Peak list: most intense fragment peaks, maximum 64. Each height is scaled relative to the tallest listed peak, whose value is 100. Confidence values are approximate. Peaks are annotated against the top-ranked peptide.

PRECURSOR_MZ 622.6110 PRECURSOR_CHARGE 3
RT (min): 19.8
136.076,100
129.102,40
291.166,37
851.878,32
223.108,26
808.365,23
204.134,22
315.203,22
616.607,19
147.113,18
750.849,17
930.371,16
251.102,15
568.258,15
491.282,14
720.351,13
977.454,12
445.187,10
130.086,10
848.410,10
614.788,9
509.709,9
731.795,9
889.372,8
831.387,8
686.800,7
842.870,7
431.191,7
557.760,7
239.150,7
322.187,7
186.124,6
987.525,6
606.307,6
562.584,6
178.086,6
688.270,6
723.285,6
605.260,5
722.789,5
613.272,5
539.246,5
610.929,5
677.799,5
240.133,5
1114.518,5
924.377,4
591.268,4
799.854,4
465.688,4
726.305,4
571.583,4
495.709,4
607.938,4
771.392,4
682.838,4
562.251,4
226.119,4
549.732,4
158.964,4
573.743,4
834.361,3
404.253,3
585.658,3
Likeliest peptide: none found
Precursor neutral mass: 1864.811 Da

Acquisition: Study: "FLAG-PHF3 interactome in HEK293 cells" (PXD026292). The analysed material came from Homo sapiens. Sample details: strain: HEK293T; material: cells (anti-FLAG immunoprecipitate); time: 48 h after transfection. Enzyme used for proteolysis: trypsin. The instrument in this experiment was Q Exactive; ions were fragmented by HCD.